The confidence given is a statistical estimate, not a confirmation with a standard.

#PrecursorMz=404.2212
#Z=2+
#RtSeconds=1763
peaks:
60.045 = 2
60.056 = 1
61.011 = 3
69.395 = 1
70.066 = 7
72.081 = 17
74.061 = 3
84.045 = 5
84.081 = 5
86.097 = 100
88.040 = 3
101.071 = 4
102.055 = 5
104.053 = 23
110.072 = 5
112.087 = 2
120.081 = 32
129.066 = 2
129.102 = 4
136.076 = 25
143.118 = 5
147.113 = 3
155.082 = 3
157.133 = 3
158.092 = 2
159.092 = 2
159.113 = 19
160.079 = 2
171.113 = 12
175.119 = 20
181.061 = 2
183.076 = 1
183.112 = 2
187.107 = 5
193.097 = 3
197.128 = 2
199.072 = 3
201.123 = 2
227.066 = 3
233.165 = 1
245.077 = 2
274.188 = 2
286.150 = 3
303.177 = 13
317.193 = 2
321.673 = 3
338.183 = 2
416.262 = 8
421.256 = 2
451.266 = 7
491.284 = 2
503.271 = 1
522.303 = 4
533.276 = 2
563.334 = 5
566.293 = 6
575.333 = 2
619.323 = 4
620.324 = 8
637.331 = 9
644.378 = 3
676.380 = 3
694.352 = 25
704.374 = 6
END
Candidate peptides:
1) LGADLYR (confidence 0.90)
2) LGADYLR (confidence 0.10)
The fragments do not clearly separate these candidates.
Intensity explained: 49% | Backbone bonds with an ion: 6 of 6 | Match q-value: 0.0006 | Protein: Fumarate reductase/succinate dehydrogenase flavoprotein domain protein (Pden_3543, A1B7W9) | Location: 150-156 | Species: Paracoccus denitrificans | Residues the ladder does not order: none
Identified fragments (best match): 86.097 immonium L/I | 88.040 immonium D | 101.071 int GA-CO | 112.087 immonium R-NH3 | 129.066 int GA | 136.076 immonium Y | 143.118 a2 | 158.092 y1-NH3 | 171.113 b2 | 175.119 y1 | 338.183 y2 | 451.266 y3 | 566.293 y4 | 619.323 y5-H2O | 637.331 y5 | 694.352 y6

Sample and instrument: The biological material was derived from Paracoccus denitrificans SD1. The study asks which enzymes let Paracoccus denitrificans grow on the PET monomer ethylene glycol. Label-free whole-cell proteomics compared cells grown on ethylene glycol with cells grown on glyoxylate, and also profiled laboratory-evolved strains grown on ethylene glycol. Experimental condition: material: cells. Digestion was done with trypsin. Instrument and fragmentation method: Orbitrap Exploris 480, HCD.